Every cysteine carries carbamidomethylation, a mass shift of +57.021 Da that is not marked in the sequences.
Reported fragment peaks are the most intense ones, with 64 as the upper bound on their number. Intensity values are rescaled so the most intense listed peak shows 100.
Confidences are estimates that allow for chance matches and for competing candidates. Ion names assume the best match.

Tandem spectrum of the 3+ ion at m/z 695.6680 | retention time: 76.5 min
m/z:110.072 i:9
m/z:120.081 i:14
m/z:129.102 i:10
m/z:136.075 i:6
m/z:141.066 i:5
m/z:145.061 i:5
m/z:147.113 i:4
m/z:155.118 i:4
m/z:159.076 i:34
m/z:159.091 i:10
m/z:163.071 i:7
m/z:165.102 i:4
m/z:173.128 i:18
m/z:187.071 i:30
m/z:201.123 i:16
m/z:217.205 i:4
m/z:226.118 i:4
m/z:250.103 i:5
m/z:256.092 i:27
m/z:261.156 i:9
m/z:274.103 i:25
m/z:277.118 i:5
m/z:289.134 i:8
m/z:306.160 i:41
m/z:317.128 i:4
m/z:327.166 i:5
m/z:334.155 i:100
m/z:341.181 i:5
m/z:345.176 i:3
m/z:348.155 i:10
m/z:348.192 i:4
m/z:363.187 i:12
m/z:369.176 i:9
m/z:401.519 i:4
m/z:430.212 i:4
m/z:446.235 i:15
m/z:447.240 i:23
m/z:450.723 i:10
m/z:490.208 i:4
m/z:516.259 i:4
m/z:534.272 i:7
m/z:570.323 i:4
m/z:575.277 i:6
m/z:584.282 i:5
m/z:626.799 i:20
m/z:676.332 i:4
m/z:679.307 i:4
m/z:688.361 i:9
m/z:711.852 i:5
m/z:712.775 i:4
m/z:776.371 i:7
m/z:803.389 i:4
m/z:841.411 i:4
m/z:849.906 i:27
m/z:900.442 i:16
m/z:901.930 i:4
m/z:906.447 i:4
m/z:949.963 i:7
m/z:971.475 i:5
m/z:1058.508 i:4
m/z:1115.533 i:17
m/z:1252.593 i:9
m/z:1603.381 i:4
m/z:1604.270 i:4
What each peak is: y1 = 147.113; y2 = 261.156; y4 = 446.235; y5 = 575.277; y6 = 688.361; y7 = 803.389; y8 = 900.442; y8²⁺ = 450.723; y9 = 971.475; y10 = 1058.508; y11 = 1115.533; y12 = 1252.593; y12²⁺ = 626.799; y13²⁺ = 676.332; y14²⁺ = 711.852; y15²⁺ = 776.371; y16²⁺ = 849.906; y17²⁺ = 906.447; y18²⁺ = 949.963; b2 = 187.071; b3 = 274.103; y1-H2O = 129.102; b3-H2O = 256.092; b4-H2O = 369.176; a2 = 159.076; int(GS) = 145.061; int(SI-CO) = 173.128; int(SI) = 201.123; int(FE) = 277.118; int(FEA) = 348.155; int(SIF) = 348.192; imm. H = 110.072; imm. F = 120.081
Potential peptides: {"DASIFEAVHGSAPDIEGQNK": "99%"}
PTMs: none | Formula: C89H137N25O33 | Precursor mass error: +0.5 ppm | Intensity explained: 57% | Source protein: Isocitrate dehydrogenase [NAD] subunit 2, mitochondrial (IDH, A0A0F7SJG1) | Residues: 298-317 | Organism: Phaffia rhodozyma | Measured neutral mass: 2083.982 Da

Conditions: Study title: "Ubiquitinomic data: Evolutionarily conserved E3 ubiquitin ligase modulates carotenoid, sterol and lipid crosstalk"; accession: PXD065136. Sample source (organism): Phaffia rhodozyma. Conditions of this sample: strain: CBS 6938; material: cells; time: 12 h culture; extract: K-ε-GG ubiquitin remnant peptide enrichment. Enzymatic digestion was performed using trypsin. Note that the data were acquired on Q Exactive HF-X with HCD fragmentation.